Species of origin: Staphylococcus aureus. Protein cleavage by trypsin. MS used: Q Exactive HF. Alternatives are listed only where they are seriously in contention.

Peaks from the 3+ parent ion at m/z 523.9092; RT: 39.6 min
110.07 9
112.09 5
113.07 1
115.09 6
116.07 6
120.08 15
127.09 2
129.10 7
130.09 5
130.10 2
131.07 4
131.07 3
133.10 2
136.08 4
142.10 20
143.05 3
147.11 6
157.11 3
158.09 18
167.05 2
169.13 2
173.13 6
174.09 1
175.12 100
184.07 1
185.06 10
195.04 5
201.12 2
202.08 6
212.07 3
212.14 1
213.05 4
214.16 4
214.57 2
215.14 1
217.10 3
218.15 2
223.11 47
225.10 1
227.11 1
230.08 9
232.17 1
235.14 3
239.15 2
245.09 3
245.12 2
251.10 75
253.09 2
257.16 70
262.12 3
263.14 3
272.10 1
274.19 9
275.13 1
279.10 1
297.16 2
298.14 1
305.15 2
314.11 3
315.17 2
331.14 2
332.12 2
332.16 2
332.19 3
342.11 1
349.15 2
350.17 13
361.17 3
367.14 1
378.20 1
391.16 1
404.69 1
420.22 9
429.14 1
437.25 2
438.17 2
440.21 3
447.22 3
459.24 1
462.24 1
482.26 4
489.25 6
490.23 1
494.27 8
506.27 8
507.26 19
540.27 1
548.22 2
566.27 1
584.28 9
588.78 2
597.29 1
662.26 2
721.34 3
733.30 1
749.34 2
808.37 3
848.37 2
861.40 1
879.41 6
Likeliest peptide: DNFNSIASHHDNAK
Probability: 0.90
PTMs: none
Formula: C65H96N22O24
Backbone bonds with an ion: 11 of 13
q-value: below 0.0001
Stretches of unproven order: D1-N2, S5-I6
Peak annotations: 147.11 (y1), 218.15 (y2), 332.19 (y3), 447.22 (y4), 584.28 (y5), 721.34 (y6), 361.17 (y6^2), 808.37 (y7), 404.69 (y7^2), 879.41 (y8), 440.21 (y8^2), 540.27 (y10^2), 597.29 (y11^2), 230.08 (b2), 129.10 (y1-18), 130.09 (y1-17), 201.12 (y2-17), 315.17 (y3-17), 566.27 (y5-18), 861.40 (y8-18), 588.78 (y11-17^2), 212.07 (b2-18), 213.05 (b2-17), 202.08 (a2), 349.15 (a3), 110.07 (immonium H), 120.08 (immonium F)